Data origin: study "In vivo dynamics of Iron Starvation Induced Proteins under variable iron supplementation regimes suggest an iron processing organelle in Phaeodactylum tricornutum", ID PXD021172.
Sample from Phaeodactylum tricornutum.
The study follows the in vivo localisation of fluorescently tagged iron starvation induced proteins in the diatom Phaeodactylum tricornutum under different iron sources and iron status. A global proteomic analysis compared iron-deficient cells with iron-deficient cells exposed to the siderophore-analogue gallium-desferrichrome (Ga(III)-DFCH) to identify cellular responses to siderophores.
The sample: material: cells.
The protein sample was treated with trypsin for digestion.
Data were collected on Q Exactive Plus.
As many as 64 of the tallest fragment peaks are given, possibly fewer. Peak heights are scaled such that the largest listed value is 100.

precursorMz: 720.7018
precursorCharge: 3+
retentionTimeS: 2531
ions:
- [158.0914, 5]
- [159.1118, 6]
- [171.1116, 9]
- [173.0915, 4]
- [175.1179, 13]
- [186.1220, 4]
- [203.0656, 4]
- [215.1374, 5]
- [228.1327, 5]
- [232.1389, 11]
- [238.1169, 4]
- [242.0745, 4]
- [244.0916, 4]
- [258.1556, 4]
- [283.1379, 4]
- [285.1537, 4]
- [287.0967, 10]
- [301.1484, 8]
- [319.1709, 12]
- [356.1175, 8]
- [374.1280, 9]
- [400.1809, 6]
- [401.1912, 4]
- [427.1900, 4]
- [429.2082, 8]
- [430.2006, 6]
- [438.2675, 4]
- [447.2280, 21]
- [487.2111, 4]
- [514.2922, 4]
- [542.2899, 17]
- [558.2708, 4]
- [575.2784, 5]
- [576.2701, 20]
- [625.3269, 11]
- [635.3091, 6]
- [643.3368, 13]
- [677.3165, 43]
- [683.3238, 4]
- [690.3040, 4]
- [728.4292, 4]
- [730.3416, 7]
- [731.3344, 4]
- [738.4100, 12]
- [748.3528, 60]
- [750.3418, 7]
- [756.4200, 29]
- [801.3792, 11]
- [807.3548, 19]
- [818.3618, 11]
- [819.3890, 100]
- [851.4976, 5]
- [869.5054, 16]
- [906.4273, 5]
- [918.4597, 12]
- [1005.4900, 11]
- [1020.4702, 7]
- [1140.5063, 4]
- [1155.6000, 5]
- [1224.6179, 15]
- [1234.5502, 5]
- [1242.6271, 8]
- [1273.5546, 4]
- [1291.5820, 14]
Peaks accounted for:
158.0914: y1-NH3
171.1116: internal IG
173.0915: internal AT
175.1179: y1
186.1220: internal KG
203.0656: internal DS
215.1374: internal IT
228.1327: internal IGG
232.1389: y2
283.1379: b2-H2O
285.1537: internal IGGG
287.0967: internal GGGD
301.1484: b2
319.1709: y3
401.1912: y8-H2O++
429.2082: b4
430.2006: y4-NH3
447.2280: y4
514.2922: a5
542.2899: b5
576.2701: y5
625.3269: b6-H2O
643.3368: b6
677.3165: y6
728.4292: a7
730.3416: y7-H2O
731.3344: y7-NH3
738.4100: b7-H2O
748.3528: y7
756.4200: b7
801.3792: y8-H2O
819.3890: y8
851.4976: b8-H2O
869.5054: b8
918.4597: y9
1005.4900: y10
1155.6000: b12
1224.6179: b13-H2O
1234.5502: y13
1242.6271: b13
1291.5820: y14
Best match: [+57.0215]-DKGAITIIGGGDSVAATEQSGR
P(correct): 0.65
Not ruled out: D[+57.0215]KGAITIIGGGDSVAATEQSGR - 0.05